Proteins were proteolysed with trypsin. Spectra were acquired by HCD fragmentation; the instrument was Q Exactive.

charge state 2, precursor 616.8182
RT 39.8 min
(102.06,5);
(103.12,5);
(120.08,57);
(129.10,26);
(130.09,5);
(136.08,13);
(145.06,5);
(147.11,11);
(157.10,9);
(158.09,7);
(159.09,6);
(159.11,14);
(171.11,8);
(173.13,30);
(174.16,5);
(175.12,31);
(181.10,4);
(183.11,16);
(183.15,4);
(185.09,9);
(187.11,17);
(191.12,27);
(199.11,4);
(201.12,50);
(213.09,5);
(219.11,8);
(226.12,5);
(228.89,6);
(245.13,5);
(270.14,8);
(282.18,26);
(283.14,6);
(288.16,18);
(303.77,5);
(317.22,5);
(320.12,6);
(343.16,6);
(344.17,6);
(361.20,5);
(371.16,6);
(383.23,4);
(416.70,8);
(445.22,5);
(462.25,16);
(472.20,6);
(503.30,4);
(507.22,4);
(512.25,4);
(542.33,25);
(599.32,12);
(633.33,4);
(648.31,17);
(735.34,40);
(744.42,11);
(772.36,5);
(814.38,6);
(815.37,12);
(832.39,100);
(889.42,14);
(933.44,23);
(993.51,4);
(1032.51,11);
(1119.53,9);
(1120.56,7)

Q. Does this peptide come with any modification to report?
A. No reportable modification.

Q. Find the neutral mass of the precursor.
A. Computed: 1231.622 Da. Method: (m/z − 1.00728) × 2.

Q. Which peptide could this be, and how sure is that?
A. LSVTPSGETWR
Certainty: confident
Other candidates: nothing close

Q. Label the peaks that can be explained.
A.
102.06: imm. E
145.06: int(SG)
157.10: int(PS-CO)
158.09: y1-NH3+
159.09: imm. W
159.11: int(SV-CO)
171.11: int(TP-CO)
173.13: a2+
175.12: y1+
181.10: int(TP-H2O)
183.11: b2-H2O+
185.09: int(PS)
187.11: int(SV)
199.11: int(TP)
201.12: b2+
270.14: int(SVT-H2O)
282.18: b3-H2O+
288.16: int(SVT)
343.16: int(TPSG)
344.17: y2-NH3+
361.20: y2+
371.16: int(PSGE)
383.23: b4-H2O+
416.70: y7++
445.22: y3-NH3+
462.25: y3+
472.20: int(PSGET)
648.31: y5+
735.34: y6+
814.38: y7-H2O+
815.37: y7-NH3+
832.39: y7+
933.44: y8+
1032.51: y9+

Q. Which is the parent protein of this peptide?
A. Integrin-linked kinase (Ilk, Q9NHC7), residues 198 to 208.